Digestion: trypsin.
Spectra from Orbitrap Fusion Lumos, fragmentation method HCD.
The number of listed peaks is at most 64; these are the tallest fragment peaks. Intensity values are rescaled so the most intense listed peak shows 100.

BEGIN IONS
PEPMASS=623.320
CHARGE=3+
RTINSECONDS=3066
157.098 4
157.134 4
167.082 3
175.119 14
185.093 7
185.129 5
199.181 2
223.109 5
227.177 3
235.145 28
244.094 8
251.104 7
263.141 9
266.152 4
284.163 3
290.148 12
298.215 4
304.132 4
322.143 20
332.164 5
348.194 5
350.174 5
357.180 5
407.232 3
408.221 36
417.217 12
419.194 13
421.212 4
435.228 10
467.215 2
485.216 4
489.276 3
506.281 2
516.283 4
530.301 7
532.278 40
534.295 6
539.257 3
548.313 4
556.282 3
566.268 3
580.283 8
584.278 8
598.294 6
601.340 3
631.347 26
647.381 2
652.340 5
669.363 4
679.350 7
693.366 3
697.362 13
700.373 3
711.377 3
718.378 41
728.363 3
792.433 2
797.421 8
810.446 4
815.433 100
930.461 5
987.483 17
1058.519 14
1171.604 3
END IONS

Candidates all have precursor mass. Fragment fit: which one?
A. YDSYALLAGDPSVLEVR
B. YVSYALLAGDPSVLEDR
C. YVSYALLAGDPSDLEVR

B; YVSYALLAGDPSVLEDR. b and y ions matched in the spectrum: 1 for A, 17 for B and 14 for C.

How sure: confident
Annotation:
m/z 157.098: internal PS-CO
m/z 157.134: internal AL-CO
m/z 167.082: internal PS-H2O
m/z 175.119: y1
m/z 185.093: internal PS
m/z 185.129: internal AL
m/z 199.181: internal LL-CO
m/z 223.109: internal SY-CO
m/z 227.177: internal LL
m/z 235.145: a2
m/z 244.094: internal AGD
m/z 251.104: internal SY
m/z 263.141: b2
m/z 266.152: internal PSV-H2O
m/z 284.163: internal PSV
m/z 290.148: y2
m/z 298.215: internal ALL
m/z 304.132: internal SYA-H2O
m/z 322.143: internal SYA
m/z 332.164: b3-H2O
m/z 348.194: internal YAL
m/z 350.174: b3
m/z 357.180: internal LAGD
m/z 408.221: y7²⁺
m/z 419.194: y3
m/z 421.212: internal VSYA
m/z 435.228: internal SYAL
m/z 532.278: y4
m/z 556.282: a5
m/z 566.268: b5-H2O
m/z 584.278: b5
m/z 631.347: y5
m/z 669.363: y13-H2O²⁺
m/z 679.350: b6-H2O
m/z 697.362: b6
m/z 700.373: y6-H2O
m/z 718.378: y6
m/z 792.433: b7-H2O
m/z 797.421: y7-H2O
m/z 810.446: b7
m/z 815.433: y7
m/z 930.461: y8
m/z 987.483: y9
m/z 1058.519: y10
m/z 1171.604: y11